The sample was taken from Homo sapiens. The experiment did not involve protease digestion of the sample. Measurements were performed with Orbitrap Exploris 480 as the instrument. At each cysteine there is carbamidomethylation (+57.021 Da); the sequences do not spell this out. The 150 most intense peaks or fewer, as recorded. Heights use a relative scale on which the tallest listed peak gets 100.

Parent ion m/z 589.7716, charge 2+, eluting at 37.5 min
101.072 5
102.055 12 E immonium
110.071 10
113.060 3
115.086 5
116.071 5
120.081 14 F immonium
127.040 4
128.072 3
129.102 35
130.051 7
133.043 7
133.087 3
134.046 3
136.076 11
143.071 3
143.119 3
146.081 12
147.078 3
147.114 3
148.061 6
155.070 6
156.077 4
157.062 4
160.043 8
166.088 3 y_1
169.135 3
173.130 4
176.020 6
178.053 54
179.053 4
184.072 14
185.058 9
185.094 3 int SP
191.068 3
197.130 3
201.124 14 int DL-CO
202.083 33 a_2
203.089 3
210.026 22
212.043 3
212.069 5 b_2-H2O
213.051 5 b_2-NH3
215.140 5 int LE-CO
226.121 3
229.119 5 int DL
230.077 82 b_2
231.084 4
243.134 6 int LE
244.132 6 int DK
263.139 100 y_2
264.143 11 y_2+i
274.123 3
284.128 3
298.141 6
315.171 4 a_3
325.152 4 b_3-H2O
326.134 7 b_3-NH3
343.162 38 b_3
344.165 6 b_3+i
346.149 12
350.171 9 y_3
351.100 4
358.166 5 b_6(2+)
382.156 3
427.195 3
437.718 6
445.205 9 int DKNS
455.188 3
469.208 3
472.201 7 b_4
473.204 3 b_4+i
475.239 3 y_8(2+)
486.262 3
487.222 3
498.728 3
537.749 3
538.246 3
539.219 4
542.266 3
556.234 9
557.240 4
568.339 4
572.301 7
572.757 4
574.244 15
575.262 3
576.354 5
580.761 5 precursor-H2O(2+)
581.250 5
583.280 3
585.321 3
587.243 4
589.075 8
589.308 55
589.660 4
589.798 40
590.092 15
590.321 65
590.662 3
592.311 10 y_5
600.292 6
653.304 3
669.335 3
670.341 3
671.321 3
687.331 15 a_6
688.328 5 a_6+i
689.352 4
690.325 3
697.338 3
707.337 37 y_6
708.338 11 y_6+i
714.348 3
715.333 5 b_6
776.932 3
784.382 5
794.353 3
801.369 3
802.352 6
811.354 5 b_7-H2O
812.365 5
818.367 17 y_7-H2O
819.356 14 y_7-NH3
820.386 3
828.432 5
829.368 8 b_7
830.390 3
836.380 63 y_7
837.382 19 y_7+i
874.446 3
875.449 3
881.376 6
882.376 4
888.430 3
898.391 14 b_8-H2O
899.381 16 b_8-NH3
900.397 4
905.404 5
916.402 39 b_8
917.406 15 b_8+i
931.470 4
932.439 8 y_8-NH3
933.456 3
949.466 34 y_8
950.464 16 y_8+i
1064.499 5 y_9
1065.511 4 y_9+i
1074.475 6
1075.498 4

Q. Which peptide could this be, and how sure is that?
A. NDLEDKNSPF
Conf.: 0.99
Runners-up: none found

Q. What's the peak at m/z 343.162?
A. The m/z 343.162 peak is b_3, meaning the first 3 residues (NDL), charge 1+.